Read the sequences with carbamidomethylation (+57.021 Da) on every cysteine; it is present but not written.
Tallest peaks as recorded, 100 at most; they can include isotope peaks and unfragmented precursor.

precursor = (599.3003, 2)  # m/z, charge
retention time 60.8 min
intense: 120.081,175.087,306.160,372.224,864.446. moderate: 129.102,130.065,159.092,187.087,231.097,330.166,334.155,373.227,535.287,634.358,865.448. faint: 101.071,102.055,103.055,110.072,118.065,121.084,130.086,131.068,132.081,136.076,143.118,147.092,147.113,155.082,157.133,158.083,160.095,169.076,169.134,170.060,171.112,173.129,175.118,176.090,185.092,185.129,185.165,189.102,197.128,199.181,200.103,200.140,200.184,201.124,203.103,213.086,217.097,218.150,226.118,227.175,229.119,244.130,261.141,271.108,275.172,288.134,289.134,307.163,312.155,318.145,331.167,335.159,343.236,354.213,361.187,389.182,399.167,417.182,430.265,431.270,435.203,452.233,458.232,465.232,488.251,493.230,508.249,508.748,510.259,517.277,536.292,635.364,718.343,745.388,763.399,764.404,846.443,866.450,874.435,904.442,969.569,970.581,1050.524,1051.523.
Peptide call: FWTEVYPGAK
Probability correct: 99%
Could also be: none
Formula: C59H80N12O15 | Matched intensity: 68% | Bond coverage: 9 of 9 | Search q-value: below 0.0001 | From protein: Ribosome biogenesis protein BMS1 homolog (BMS1, Q14692) | Neutral mass: 1196.586 Da | Order taken from the database: none
Interpreted peaks: 372.224 = y(4)+; 120.081 = imm F; 306.160 = a(2)+; 864.446 = y(8)+; 535.287 = y(5)+; 159.092 = imm W; 334.155 = b(2)+; 373.227 = y(4)+ M+1; 865.448 = y(8)+ M+1; 129.102 = y(1)-H2O+; 330.166 = TEV internal; 634.358 = y(6)+; 231.097 = TE internal; 763.399 = y(7)+; 226.118 = PGA internal; 136.076 = imm Y; 147.113 = y(1)+; 354.213 = y(4)-H2O+; 275.172 = y(3)+; 130.086 = y(1)-NH3+; 218.150 = y(2)+; 307.163 = a(2)+ M+1; 536.292 = y(5)+ M+1; 121.084 = imm F M+1; 155.082 = PG internal; 1050.524 = y(9)+; 318.145 = YPG internal; 635.364 = y(6)+ M+1; 764.404 = y(7)+ M+1; 213.086 = TE-H2O internal; 335.159 = b(2)+ M+1; 389.182 = YPGA internal; 203.103 = TE-CO internal; 745.388 = y(7)-H2O+; 493.230 = TEVY internal; 102.055 = imm E; 200.140 = y(2)-H2O+; 288.134 = WT internal; 846.443 = y(8)-H2O+; 201.124 = y(2)-NH3+; 312.155 = TEV-H2O internal; 435.203 = b(3)+; 866.450 = y(8)+ M+2; 1051.523 = y(9)+ M+1; 160.095 = imm W M+1; 331.167 = TEV internal M+1; 229.119 = EV internal

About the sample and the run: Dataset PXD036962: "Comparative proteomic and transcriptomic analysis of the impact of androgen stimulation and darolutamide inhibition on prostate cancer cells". Organism: Homo sapiens. Experimental condition: strain: VCaP; material: prostate cancer cell line. For digestion, trypsin was used. Measured on Q Exactive Plus (HCD).